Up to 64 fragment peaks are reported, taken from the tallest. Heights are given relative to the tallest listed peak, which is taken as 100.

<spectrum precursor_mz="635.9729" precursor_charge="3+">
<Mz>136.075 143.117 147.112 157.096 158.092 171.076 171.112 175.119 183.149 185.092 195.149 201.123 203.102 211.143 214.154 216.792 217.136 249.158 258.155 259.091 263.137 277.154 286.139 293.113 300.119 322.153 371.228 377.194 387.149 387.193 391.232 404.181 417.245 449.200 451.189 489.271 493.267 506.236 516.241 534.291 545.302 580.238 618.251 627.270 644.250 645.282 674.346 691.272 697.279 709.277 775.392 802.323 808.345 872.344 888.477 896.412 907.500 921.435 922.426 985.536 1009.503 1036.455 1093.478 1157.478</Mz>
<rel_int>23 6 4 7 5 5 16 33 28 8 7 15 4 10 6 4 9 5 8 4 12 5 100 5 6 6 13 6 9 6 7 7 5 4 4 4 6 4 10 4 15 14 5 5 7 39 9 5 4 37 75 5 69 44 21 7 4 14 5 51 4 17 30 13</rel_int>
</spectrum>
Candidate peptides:
1. SPSDSSTASTPITEQIER (99%)
Backbone bonds with an ion: 9 of 17; From protein: Drebrin (Dbn1, Q07266); Residues: 383-400; Organism: Rattus norvegicus; Stretches of unproven order: S1-P2, S3-D4, S5-T10, I16-E17
Fragment assignments: y1 at 175.119, y3 at 417.245, y4 at 545.302, y5 at 674.346, y6 at 775.392, y7 at 888.477, y8 at 985.536, y8(2+) at 493.267, b2 at 185.092, b4 at 387.149, y1-NH3 at 158.092, b7-H2O at 644.250, b9-H2O at 802.323, a2 at 157.096, int STP at 286.139, int PSD at 300.119

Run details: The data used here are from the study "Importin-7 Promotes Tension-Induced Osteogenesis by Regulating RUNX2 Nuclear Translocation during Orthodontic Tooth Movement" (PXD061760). Sampled organism(s): Rattus norvegicus. Sample details: material: bone marrow mesenchymal stem cells (lysate); pull-down: anti-IPO7 antibody; extract: immunoprecipitate. The enzyme used for digestion was trypsin. The instrument was Q Exactive. Multiply charged fragments may be listed at their singly charged m/z, since the data were charge-deconvoluted.